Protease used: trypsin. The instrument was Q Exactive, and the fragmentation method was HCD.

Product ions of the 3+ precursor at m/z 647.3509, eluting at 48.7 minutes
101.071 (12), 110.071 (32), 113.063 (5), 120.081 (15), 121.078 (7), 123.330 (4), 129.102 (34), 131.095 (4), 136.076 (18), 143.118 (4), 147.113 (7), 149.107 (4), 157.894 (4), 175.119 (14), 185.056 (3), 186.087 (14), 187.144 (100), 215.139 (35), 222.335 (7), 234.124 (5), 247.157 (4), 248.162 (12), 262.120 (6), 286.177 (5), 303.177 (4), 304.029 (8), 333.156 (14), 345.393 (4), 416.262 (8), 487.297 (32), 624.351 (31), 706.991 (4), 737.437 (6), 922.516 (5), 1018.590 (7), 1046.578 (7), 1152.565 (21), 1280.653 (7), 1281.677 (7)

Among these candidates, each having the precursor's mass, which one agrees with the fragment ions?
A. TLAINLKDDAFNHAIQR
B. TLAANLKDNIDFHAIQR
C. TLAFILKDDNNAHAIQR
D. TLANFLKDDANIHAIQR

It's D: TLANFLKDDANIHAIQR.

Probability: 99%
Fragment ions: 187.144 a(2), 215.139 b(2), 487.297 y(4), 110.071 imm(H), 624.351 y(5), 1152.565 y(10), 120.081 imm(F), 175.119 y(1), 186.087 int AN, 333.156 int ANF, 101.071 imm(Q), 416.262 y(3), 1280.653 y(11), 262.120 int NF, 737.437 y(6), 286.177 b(3), 922.516 y(8), 234.124 int NF-CO, 303.177 y(2)